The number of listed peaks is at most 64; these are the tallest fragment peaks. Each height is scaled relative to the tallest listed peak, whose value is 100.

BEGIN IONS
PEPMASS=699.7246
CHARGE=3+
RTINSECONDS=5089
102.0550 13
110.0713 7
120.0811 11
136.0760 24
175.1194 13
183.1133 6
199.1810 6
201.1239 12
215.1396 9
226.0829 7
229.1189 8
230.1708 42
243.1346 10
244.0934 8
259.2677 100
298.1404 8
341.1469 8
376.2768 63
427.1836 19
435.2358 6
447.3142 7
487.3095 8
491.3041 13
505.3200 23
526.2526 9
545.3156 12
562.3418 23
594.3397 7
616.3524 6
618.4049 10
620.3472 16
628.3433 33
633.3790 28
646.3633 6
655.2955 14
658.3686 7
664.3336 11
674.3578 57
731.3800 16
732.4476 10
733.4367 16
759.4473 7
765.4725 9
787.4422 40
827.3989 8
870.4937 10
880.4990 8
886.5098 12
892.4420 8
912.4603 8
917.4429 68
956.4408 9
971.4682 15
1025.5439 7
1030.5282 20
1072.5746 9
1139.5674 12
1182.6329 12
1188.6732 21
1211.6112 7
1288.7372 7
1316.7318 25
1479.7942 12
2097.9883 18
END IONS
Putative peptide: LTAQEIEDAPAIIVAADK[TMT6plex]
How sure: strong, 90%
Mods: a TMT 6/10/11-plex tag on K18
Molecular formula: C90[13C]4H158N21[15N]O31
Calculated mass: 2096.1568 Da
Matched intensity: 24%
Source protein: PTS system fructose-specific EIIABC component (fruA, P71012)
Protein positions: 217-234
Species: Bacillus subtilis
Neutral mass: 2096.152 Da
Residues whose order the peaks leave open: L1-T2, A3-A9, P10-A11
Fragment ions:
immonium E 102.06
b2 215.14
intact tag 230.17
y1 376.28
y2 491.30
b5-NH3 526.25
y3-NH3 545.32
y3 562.34
y4-NH3 616.35
y4 633.38
y5 732.45
b9 971.47
b11 1139.57

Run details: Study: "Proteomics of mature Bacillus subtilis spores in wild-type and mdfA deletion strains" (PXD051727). Material from Bacillus subtilis PY79 was analysed. Experimental condition: strain: PY79; material: mature spores; extract: high pH reversed-phase peptide fraction; fraction: 1. Digestion enzyme: trypsin. Recorded on Orbitrap Fusion.